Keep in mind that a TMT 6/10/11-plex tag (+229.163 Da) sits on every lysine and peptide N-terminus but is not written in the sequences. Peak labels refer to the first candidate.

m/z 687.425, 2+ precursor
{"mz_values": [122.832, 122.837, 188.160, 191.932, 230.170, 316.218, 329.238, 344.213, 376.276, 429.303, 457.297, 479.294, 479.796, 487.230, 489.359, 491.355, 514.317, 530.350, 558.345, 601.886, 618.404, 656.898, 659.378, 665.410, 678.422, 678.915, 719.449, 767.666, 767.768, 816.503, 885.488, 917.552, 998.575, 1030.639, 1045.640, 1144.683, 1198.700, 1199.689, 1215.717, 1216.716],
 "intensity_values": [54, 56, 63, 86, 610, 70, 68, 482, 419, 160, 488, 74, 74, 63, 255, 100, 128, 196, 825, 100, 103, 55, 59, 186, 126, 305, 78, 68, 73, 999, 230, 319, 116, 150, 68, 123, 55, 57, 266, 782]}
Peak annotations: y1 +K (376.276); y2 +I (489.359); y3 +E (618.404); y4 +T (719.449); y5 +P (816.503); y6 +T (917.552); y7 +L (1030.639); b1 +N (344.213); b2 +L (457.297); b3 +T (558.345); b6 +PTE (885.488); b7 +I (998.575); a1 (316.218); a2 (429.303); a3 (530.350); precursor-18^2+ (678.422); precursor-17^2+ (678.915); cleaved tag (230.170)
Sequence: NLTPTEIK
Certainty: very strong
Modified residues: only the fixed ones
Formula: C56[13C]8H110N12[15N]2O18
Calculated monoisotopic mass: 1372.8332 Da
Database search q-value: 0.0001
Precursor neutral mass: 1372.835 Da
Residues the ladder does not order: none

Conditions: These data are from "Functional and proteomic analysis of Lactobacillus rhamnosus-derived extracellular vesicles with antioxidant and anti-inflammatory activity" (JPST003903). The sample material stems from Lacticaseibacillus rhamnosus. The study compares the proteomes of naturally secreted extracellular vesicles (EVs) and artificially generated cell-derived vesicles (CDVs) from a water kefir isolate of Lactobacillus rhamnosus. The vesicle types were also compared in antioxidant and anti-inflammatory cell assays. Six samples were TMT 6-plex labelled and pooled into one LC-MS/MS run. Experimental condition: strain: BS-Pro-8 (KCTC 15876BP); material: bacterial vesicles (extracellular vesicles and cell-derived vesicles, pooled); method: TMT 6-plex, nano-LC C18, Orbitrap Exploris 480; tmt channels: extracellular vesicles and cell-derived vesicles. Digest: trypsin. These are HCD spectra.